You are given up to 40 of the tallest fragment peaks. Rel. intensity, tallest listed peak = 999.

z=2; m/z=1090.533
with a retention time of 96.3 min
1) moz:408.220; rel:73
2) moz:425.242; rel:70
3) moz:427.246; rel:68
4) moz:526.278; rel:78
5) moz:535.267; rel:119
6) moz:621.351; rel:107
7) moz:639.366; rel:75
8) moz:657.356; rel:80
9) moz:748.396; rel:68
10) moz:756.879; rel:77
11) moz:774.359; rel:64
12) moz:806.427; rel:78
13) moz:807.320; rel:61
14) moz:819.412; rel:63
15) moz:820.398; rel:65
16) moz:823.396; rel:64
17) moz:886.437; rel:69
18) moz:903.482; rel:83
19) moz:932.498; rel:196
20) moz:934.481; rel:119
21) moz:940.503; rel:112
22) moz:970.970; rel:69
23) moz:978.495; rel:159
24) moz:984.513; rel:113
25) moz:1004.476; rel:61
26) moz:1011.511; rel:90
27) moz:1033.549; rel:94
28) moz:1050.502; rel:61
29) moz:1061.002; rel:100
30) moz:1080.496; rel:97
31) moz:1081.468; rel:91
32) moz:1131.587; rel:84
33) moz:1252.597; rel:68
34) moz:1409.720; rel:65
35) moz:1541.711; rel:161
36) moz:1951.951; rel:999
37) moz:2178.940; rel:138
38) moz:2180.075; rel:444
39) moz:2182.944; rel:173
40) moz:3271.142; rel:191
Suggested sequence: DIPVTIMDVFDQSALSTEAK
ID confidence: high
Close rivals: n/a
Modifications: none
Molecular formula: C95H154N22O34S
Species: Bos taurus
Measured neutral mass: 2179.051 Da
Order taken from the database: D1-I2, P3-V4, M7-V9, S13-L15, S16-K20
Peak assignments:
425.24: b(4)
526.28: b(5)
535.27: y(5)
621.35: b(6)-H2O
639.37: b(6)
806.43: y(8)
934.48: y(9)
984.51: b(9)
1131.59: b(10)
1541.71: y(14)
1951.95: y(18)
2180.08: precursor

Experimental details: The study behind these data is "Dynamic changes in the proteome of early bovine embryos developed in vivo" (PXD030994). The sample analysed here came from Bos taurus. The sample: strain: Holstein (donor dams); material: pooled embryos; setting: developed in vivo; time: blastocyst. Cleaved with trypsin. MS used: timsTOF Pro.